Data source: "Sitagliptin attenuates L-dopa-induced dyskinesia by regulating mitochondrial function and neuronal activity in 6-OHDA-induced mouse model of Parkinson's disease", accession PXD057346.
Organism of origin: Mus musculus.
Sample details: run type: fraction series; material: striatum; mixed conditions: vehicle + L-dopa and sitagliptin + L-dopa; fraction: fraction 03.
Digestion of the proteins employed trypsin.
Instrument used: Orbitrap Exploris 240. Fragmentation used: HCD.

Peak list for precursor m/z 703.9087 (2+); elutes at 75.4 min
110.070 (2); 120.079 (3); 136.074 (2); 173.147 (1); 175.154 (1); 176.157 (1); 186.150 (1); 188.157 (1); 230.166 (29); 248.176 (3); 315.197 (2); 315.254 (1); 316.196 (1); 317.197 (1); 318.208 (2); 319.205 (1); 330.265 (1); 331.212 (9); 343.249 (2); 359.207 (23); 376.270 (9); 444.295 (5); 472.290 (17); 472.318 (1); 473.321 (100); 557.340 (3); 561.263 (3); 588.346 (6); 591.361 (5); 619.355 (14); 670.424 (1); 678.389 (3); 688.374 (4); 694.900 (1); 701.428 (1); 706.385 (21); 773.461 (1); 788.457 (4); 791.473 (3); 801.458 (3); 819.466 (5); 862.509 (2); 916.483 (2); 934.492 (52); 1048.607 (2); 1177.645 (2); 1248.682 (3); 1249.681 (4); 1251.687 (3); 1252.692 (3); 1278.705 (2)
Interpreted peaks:
  376.270 y1
  473.321 y2
  588.346 y3
  701.428 y4
  788.457 y5
  1048.607 y7
  359.207 b1
  472.290 b2
  619.355 b3
  706.385 b4
  819.466 b5
  934.492 b6
  688.374 b4-18
  801.458 b5-18
  916.483 b6-18
  331.212 a1
  444.295 a2
  591.361 a3
  678.389 a4
  791.473 a5
  694.900 parent-18^2
  120.079 imm. F
  230.166 cleaved tag
ID: [+229.1629]-ELFSIDPK[+229.1629]
Conf.: 99%
Alternatives: none
Modifications: a TMT 6/10/11-plex tag on the N-terminus and a TMT 6/10/11-plex tag on K8
Error: -13.8 ppm
Cleavages seen: 7 of 7
From protein: Protocadherin 17 (Pcdh17, Q5HZI5)
Taxon: Mus musculus
Order not fixed by the main ion series: none